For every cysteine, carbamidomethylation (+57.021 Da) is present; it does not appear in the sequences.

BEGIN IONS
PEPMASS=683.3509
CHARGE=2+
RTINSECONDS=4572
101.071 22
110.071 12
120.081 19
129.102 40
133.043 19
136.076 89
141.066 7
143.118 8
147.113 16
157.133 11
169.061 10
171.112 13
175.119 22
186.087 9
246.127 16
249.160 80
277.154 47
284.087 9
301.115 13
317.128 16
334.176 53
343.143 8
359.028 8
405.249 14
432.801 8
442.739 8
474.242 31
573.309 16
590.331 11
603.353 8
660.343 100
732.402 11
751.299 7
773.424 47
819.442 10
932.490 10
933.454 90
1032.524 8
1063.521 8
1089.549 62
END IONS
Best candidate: YLGVCISVANNR
Probability: 99%
Modifications: only the fixed ones; Chemical formula: C58H96N18O18S; Calculated monoisotopic mass: 1364.6871 Da; Mass error: +0.1 ppm; Bond coverage: 8 of 11; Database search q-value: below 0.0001; Source protein: RRM domain-containing protein (LOC127357946, A0A8C4DVD7); Location: 262-273; Neutral mass: 1364.687 Da; Residues whose order the peaks leave open: Y1-L2, A9-N11
Fragment annotation: 175.12 is y1 | 474.24 is y4 | 573.31 is y5 | 660.34 is y6 | 773.42 is y7 | 933.45 is y8 | 1032.52 is y9 | 1089.55 is y10 | 277.15 is b2 | 334.18 is b3 | 249.16 is a2 | 143.12 is LG-CO internal | 171.11 is LG internal | 186.09 is AN internal | 317.13 is GVC internal | 133.04 is Imm-C(cam) | 136.08 is Imm-Y

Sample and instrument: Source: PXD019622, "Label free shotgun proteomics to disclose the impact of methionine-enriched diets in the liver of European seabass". Species of origin: Dicentrarchus labrax. The proteins underwent trypsin digestion. Data acquired on Q Exactive.